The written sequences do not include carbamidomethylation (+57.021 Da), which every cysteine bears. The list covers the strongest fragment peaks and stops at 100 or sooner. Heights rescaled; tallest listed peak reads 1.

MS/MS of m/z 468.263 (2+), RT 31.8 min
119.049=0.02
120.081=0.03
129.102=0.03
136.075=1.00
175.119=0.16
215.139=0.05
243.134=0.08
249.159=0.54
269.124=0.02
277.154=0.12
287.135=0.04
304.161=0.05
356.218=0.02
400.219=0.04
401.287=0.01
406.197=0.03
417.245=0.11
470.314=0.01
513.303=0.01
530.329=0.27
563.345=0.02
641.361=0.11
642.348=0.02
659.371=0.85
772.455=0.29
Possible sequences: {"YLELLER": "99%"}
Backbone bonds with an ion: 6 of 6
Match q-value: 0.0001
Species: Homo sapiens
Peak annotations: 136.075 (Imm-Y); 175.119 (y1); 215.139 (internal-LE-CO); 243.134 (internal-LE); 249.159 (a2); 277.154 (b2); 287.135 (y2-NH3); 304.161 (y2); 356.218 (internal-LEL); 400.219 (y3-NH3); 406.197 (b3); 417.245 (y3); 513.303 (y4-NH3); 530.329 (y4); 641.361 (y5-H2O); 642.348 (y5-NH3); 659.371 (y5); 772.455 (y6)

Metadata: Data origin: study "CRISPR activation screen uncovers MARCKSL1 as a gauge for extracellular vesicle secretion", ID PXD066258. Organism of origin: Homo sapiens. The study asks how cells balance plasma membrane budding and late endosome fusion in extracellular vesicle release, following up a CRISPRa screen that identified MARCKSL1 as a regulator of CD63 surface display. These runs are gel bands from TurboID proximity biotinylation pull-downs used to find MARCKSL1 interaction partners in human cells. The proteins had been digested by trypsin. Peptides were fragmented with HCD.